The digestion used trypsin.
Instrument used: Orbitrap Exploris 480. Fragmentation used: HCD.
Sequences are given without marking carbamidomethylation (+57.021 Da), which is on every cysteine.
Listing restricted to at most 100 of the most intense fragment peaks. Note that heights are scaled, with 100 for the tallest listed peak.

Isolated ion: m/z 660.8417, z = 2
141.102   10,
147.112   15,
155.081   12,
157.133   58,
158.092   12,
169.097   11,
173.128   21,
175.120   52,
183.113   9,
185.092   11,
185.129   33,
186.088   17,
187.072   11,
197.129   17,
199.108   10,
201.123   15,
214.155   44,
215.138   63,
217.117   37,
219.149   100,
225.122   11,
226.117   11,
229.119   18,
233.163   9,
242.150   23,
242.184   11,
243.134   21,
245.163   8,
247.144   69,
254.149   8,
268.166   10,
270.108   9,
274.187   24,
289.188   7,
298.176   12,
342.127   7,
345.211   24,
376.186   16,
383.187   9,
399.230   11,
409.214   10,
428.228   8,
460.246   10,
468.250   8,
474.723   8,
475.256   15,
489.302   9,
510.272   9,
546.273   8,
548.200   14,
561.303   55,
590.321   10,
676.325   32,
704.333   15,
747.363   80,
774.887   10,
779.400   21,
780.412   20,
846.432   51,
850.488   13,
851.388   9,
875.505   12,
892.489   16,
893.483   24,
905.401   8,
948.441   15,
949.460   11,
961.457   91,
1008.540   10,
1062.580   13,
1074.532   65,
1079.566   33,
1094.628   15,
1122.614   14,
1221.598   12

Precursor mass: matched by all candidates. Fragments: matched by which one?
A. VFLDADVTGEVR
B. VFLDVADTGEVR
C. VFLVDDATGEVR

B.

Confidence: confident
Fragment annotation: y1-NH3 at 158.092, y1 at 175.120, internal-AD at 187.072, internal-LD-CO at 201.123, a2 at 219.149, internal-LD at 229.119, b2 at 247.144, y2 at 274.187, internal-FLD at 376.186, y4 at 460.246, b4 at 475.256, y5 at 561.303, y6 at 676.325, y7 at 747.363, y8 at 846.432, y9 at 961.457, y10 at 1074.532, y11 at 1221.598